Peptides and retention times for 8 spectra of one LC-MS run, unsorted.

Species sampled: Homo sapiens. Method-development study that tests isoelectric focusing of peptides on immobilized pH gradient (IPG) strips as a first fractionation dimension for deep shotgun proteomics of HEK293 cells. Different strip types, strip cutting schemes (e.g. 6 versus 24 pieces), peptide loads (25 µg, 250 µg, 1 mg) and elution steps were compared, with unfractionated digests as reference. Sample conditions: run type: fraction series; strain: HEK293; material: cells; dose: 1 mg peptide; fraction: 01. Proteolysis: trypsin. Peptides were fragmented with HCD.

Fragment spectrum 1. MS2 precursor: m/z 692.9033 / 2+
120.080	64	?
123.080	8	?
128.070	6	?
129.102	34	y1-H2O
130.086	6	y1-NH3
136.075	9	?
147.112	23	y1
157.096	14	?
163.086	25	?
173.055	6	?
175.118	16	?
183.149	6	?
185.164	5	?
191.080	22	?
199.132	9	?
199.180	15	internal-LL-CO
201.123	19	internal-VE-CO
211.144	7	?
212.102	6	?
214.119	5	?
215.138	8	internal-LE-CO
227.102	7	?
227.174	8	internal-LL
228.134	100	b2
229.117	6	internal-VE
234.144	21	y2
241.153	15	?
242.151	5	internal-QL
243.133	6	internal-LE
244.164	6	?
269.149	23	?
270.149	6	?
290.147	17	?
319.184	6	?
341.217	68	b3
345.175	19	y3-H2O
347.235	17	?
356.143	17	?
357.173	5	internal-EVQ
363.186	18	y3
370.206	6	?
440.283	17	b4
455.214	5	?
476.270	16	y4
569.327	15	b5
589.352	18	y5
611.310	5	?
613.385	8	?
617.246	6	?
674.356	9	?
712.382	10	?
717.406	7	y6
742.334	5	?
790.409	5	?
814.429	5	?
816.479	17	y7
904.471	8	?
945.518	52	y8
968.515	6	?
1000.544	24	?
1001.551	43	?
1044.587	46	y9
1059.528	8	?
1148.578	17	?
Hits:
* [+43.0058]-ALLVEVQLLESK (near certain, 99%)
RT: 170.1 min

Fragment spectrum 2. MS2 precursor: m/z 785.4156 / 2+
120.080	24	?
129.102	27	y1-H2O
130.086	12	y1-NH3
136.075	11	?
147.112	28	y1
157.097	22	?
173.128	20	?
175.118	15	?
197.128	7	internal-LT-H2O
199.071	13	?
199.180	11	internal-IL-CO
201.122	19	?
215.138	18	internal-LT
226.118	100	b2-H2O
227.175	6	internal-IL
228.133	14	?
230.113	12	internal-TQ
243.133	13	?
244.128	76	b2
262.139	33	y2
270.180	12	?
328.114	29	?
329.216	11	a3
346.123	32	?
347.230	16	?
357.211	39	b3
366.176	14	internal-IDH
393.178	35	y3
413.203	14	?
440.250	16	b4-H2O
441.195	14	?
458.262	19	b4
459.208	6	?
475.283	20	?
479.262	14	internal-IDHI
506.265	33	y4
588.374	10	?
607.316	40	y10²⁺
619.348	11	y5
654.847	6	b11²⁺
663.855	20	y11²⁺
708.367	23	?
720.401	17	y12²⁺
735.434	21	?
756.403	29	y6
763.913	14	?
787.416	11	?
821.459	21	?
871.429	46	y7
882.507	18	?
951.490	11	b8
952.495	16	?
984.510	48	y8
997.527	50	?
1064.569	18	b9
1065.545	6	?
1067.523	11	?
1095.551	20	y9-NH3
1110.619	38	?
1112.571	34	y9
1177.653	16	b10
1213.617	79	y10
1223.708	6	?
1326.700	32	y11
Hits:
* [+43.0058]-SILTQIDHILMDK (near certain, 99%)
RT: 169.7 min

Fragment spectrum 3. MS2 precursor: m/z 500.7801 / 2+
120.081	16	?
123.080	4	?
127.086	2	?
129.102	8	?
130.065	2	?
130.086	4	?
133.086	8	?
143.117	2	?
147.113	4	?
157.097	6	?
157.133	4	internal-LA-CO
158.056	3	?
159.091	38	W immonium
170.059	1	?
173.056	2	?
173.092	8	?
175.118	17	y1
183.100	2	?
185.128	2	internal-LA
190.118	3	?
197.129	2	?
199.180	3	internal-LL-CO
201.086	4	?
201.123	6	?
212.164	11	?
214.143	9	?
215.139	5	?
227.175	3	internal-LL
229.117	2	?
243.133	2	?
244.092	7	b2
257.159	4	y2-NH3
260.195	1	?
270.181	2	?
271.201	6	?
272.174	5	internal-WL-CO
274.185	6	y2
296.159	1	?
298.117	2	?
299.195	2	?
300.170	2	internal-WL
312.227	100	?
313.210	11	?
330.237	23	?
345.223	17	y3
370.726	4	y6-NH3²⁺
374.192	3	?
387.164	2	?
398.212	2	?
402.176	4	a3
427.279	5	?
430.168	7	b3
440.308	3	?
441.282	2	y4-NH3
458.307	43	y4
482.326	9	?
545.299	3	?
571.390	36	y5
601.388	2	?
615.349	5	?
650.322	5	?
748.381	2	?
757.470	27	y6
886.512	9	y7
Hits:
* [+43.0058]-AEWLLAVR (near certain, 99%)
RT: 119.0 min

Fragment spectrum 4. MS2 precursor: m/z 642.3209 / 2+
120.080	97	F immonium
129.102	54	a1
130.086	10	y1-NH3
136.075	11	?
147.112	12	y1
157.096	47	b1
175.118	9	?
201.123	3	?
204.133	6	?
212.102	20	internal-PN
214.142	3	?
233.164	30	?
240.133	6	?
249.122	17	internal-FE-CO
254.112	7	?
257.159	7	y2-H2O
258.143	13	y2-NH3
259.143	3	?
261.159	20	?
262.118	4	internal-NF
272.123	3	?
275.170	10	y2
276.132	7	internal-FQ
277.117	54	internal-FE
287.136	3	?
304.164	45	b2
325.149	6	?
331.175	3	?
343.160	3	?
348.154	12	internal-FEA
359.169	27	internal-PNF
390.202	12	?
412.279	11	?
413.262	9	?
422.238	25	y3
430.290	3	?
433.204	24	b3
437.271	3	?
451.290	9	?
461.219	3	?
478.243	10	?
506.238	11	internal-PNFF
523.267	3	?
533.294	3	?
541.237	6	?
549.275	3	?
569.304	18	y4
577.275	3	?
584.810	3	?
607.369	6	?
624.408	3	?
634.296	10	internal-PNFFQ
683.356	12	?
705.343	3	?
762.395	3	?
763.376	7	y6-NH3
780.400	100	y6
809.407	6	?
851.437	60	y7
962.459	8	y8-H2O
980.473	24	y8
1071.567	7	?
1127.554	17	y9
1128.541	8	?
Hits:
* [+43.0058]-LFEAPNFFQK (near certain, 99%)
RT: 136.6 min

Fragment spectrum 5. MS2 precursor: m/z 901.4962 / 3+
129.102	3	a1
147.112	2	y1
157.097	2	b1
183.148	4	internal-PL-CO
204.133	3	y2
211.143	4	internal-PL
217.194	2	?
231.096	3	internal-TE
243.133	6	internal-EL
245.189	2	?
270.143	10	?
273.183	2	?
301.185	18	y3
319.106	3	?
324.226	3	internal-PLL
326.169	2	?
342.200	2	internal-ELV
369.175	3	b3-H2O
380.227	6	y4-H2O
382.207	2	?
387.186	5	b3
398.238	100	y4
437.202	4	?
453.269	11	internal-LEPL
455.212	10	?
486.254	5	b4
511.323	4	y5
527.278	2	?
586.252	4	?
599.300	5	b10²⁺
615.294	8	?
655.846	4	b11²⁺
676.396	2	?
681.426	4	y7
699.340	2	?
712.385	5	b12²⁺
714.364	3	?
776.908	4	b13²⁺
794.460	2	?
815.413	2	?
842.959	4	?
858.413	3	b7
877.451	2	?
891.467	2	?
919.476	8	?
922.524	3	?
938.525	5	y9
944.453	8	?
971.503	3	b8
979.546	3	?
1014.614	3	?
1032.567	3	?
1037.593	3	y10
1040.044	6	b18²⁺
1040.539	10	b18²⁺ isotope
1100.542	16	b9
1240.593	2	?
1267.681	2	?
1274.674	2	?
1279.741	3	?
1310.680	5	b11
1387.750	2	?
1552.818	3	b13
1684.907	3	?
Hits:
* [+43.0058]-LTEVKDELEPLLELVEQGIIPPGK (near certain, 99%)
RT: 203.6 min

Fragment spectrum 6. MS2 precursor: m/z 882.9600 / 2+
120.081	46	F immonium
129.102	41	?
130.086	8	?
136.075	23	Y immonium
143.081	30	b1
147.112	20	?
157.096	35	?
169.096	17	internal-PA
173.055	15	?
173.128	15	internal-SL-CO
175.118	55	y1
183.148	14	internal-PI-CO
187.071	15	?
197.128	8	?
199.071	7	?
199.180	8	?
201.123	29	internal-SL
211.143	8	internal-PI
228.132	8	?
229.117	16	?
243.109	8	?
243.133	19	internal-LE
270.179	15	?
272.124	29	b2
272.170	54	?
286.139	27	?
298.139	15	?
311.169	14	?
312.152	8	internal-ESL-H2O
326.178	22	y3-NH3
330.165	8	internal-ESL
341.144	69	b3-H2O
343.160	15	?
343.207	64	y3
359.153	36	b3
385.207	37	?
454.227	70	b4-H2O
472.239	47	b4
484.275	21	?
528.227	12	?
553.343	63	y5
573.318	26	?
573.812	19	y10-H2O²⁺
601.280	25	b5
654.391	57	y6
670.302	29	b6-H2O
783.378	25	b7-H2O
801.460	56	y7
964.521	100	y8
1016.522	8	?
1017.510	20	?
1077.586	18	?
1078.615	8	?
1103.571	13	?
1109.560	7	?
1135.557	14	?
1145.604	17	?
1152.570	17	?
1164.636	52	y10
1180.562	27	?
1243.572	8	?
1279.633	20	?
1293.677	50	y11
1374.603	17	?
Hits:
* [+43.0058]-VESLESLYFTPIPAR (near certain, 99%)
RT: 151.9 min

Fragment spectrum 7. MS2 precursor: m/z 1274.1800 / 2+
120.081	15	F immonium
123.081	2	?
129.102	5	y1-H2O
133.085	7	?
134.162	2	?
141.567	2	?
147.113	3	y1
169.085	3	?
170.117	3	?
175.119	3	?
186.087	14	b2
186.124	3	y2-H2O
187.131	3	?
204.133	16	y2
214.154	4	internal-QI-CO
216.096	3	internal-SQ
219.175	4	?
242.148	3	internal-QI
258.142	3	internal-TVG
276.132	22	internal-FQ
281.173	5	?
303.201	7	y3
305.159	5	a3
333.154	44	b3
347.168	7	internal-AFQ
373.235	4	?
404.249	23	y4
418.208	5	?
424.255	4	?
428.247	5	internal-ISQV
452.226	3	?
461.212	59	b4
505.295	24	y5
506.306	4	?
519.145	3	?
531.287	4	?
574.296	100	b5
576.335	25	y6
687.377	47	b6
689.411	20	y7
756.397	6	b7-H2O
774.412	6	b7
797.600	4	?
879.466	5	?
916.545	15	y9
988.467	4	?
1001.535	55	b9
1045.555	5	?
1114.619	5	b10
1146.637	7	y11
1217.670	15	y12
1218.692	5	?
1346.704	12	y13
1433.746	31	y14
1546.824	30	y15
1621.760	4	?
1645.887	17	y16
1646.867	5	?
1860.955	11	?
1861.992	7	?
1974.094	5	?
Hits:
* [+43.0058]-AAFQIISQVISEATEQVLATTVGK (near certain, 99%)
RT: 207.9 min

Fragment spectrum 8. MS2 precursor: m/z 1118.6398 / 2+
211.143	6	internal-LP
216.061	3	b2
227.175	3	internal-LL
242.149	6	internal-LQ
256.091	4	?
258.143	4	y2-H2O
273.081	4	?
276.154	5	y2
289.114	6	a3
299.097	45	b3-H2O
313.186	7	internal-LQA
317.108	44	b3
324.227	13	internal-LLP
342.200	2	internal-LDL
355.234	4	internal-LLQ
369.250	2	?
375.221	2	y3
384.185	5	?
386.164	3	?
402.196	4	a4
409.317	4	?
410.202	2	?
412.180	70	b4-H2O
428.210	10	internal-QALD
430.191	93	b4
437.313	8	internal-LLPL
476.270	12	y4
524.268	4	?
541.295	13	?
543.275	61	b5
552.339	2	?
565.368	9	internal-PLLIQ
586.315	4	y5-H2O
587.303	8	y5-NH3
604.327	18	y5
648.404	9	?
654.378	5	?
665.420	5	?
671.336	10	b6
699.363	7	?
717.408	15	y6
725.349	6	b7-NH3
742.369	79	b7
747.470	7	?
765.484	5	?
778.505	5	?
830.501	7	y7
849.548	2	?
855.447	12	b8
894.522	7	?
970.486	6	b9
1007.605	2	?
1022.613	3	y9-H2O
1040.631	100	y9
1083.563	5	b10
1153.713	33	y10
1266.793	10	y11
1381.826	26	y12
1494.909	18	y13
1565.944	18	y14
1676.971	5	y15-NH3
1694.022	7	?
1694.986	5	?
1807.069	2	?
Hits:
* [+43.0058]-GDTLLQALDLLPLLIQTVEK (near certain, 99%)
RT: 207.4 min